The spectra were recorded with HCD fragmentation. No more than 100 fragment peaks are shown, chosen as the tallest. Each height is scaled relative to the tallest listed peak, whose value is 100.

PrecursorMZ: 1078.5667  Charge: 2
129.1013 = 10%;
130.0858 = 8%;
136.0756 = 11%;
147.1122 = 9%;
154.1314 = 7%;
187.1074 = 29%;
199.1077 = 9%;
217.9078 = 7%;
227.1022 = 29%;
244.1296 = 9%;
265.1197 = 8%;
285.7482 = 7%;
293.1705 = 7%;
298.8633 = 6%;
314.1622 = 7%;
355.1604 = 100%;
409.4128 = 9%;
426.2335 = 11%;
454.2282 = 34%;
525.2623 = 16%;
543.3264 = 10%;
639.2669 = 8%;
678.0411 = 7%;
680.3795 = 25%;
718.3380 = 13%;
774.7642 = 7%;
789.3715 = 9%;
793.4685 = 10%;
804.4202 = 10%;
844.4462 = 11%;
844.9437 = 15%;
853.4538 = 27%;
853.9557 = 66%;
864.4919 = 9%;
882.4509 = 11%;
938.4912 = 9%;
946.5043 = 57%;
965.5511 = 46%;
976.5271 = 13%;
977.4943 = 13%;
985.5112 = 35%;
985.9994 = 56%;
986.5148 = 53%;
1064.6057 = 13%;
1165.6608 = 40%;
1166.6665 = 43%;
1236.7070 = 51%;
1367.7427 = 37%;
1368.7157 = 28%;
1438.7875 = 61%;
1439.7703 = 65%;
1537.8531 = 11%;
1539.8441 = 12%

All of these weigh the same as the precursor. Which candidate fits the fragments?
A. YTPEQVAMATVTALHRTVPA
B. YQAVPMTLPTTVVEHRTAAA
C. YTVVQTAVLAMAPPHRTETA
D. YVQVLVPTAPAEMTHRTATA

A fits best. Matching b and y ions: 17 for A, 0 for B, 2 for C and 0 for D.

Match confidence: 0.99
Annotated peaks: 355.1604 -> internal PEQ, 1438.7875 -> y14, 946.5043 -> y18++, 1236.7070 -> y12, 965.5511 -> y9, 1166.6665 -> y11 M+1, 1165.6608 -> y11, 1367.7427 -> y13, 985.5112 -> b18++, 454.2282 -> internal PEQV, 187.1074 -> y2, 680.3795 -> y6, 525.2623 -> internal PEQVA, 1064.6057 -> y10, 718.3380 -> b6, 136.0756 -> imm Y, 1537.8531 -> y15, 543.3264 -> y5, 793.4685 -> y7, 864.4919 -> y8, 789.3715 -> b7, 265.1197 -> b2